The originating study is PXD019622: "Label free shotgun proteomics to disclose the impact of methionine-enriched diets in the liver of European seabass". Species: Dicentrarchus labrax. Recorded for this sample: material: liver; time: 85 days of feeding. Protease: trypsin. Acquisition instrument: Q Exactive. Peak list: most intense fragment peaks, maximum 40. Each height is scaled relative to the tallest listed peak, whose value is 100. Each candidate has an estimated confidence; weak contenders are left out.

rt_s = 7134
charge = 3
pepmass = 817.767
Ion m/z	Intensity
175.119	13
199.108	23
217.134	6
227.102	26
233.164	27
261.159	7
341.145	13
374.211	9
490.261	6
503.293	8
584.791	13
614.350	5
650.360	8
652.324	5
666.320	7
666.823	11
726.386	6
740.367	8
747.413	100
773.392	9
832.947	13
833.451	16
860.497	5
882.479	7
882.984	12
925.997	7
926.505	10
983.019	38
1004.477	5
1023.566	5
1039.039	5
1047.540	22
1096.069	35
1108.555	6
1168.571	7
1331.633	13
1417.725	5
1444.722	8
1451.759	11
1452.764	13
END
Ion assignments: y1 +R (175.12); y5 (503.29); y6 +F (650.36); y7 +P (747.41); y7++ (374.21); y8 +I (860.50); y9 +Y (1023.57); y13 (1451.76); y13++ (726.39); y15++ +GR (832.95); y16++ +V (882.48); y17++ +S (926.00); y18++ +N (983.02); y19++ +E (1047.54); y20++ +P (1096.07); b2 +FL (261.16); a2 (233.16); internal PE-CO (199.11); internal PE (227.10); internal PEN (341.15); y15++ isotope (833.45); y16++ isotope (882.98); y17++ isotope (926.51); y13 isotope (1452.76)
Ranking:
  FLPENSVGRPPYAYIPFSAGLR | confident, 99%
Formula: C116H171N29O30; Monoisotopic mass: 2450.2747 Da; Share of listed intensity explained: 79%; Bond coverage: 13 of 21; From protein: Cytochrome P450 4V2 (LOC127354052, A0A8C4INV9); Protein positions: 439-460; Taxon: Dicentrarchus labrax; Observed mass: 2450.279 Da; Order not fixed by the main ion series: F1-L2, G8-R9, P10-A13, S18-L21